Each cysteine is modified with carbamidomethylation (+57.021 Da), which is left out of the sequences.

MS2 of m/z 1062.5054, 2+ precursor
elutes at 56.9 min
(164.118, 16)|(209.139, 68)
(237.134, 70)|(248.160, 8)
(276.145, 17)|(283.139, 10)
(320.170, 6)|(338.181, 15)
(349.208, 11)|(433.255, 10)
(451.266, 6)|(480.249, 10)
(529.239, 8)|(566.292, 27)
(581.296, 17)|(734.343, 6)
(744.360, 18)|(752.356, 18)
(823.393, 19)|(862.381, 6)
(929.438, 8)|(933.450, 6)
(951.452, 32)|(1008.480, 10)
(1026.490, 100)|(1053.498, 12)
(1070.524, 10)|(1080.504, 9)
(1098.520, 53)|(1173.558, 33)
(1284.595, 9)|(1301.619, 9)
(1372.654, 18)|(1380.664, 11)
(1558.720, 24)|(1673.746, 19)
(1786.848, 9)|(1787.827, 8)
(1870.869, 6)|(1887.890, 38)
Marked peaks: 248.160 [y2] | 349.208 [y3] | 480.249 [y4] | 581.296 [y5] | 744.360 [y6] | 929.438 [y8] | 1026.490 [y9] | 1173.558 [y10] | 1301.619 [y11] | 1372.654 [y12] | 1558.720 [y14] | 1673.746 [y15] | 1887.890 [y17] | 237.134 [b2] | 338.181 [b3] | 451.266 [b4] | 566.292 [b5] | 752.356 [b7] | 823.393 [b8] | 951.452 [b9] | 1098.520 [b10] | 1380.664 [b13] | 1008.480 [y9-H2O] | 1284.595 [y11-NH3] | 320.170 [b3-H2O] | 433.255 [b4-H2O] | 734.343 [b7-H2O] | 933.450 [b9-H2O] | 1080.504 [b10-H2O] | 209.139 [a2] | 1070.524 [a10] | 1053.498 [precursor-H2O^2] | 283.139 [internal PGQ]
Suggested sequence: HVTIDGEAQFPGQYTMTTK
Posterior probability: 0.99
PTMs: none; Calculated monoisotopic mass: 2122.9994 Da; Precursor error: -1.5 ppm; Explained intensity: 91%; Bond coverage: 14 of 18; Source protein: Putative polysaccharide biosynthesis protein (PBR_2418, D8DUL9); Precursor neutral mass: 2122.996 Da; Order not fixed by the main ion series: H1-V2, G6-E7, G12-Q13, T18-K19

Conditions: The origin of the sample is Segatella baroniae B14. Protein extraction, SDS-PAGE, in-gel tryptic digest, STAGE tips; nano-LC (C18, 110 min gradient) on Q Exactive HF-X, label-free quantification with MaxQuant. The sample: strain: B14; material: cells; medium: M2-B. Digestion: trypsin. The spectra were recorded with HCD fragmentation.